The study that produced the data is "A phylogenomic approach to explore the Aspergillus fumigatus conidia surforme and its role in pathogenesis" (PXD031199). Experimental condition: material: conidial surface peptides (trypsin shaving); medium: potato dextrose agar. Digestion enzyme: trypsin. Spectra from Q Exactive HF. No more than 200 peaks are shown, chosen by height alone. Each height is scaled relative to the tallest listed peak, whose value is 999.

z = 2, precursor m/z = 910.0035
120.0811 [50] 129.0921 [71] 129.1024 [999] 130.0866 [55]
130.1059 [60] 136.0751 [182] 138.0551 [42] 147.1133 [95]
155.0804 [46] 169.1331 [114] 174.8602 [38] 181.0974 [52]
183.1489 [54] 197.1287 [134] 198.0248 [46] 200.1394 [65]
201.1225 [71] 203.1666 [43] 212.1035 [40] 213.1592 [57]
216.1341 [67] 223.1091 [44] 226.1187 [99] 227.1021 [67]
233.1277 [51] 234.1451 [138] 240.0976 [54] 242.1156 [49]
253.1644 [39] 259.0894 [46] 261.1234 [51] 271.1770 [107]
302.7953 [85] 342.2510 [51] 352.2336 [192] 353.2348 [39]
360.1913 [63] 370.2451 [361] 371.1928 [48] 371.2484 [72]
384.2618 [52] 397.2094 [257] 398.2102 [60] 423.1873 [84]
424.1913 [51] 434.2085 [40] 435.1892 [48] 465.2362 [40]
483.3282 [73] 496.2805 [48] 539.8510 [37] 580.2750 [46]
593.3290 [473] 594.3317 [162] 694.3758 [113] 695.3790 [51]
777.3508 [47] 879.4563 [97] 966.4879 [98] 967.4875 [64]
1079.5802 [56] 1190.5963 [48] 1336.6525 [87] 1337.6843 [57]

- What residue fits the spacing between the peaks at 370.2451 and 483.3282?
  The gap amounts to 113.0831; the matching residue is leucine or isoleucine (L/I) at residue mass 113.0841.

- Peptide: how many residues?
  Peptide length = 17 residues.

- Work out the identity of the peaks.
  y1: 147.1133
y2: 234.1451
y3: 397.2094
y4: 496.2805
y5: 593.3290
y6: 694.3758
y8: 879.4563
y9: 966.4879
y10: 1079.5802
b3: 271.1770
b4: 370.2451
b5: 483.3282
y1-H2O: 129.1024
y1-NH3: 130.0866
y2-H2O: 216.1341
y11-NH3: 1190.5963
b3-H2O: 253.1644
b4-H2O: 352.2336
a4: 342.2510
int. PV-CO: 169.1331
int. PV: 197.1287
int. AK: 200.1394
int. LS: 201.1225
int. VL: 213.1592
int. PVY: 360.1913
int. LEQ: 371.1928
imm(Y): 136.0751
y1-H2O M+1: 130.1059
b4-H2O M+1: 353.2348
b4 M+1: 371.2484
y3 M+1: 398.2102
y5 M+1: 594.3317
y6 M+1: 695.3790
y9 M+1: 967.4875

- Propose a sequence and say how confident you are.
  AAKVLEQLSGQTPVYSK (prob. 99%)

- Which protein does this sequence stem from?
  60S ribosomal protein L11 (ABL_02166, A0A124BVY0, Aspergillus niger), residues 37 to 53; it is shared, with other genes numbering 6.

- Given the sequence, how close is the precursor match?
  With a calculated m/z of 910.0016, the error comes to +2.1 ppm.

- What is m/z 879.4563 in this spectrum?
  m/z 879.4563, ion y8, the last 8 residues (GQTPVYSK), charge 1+.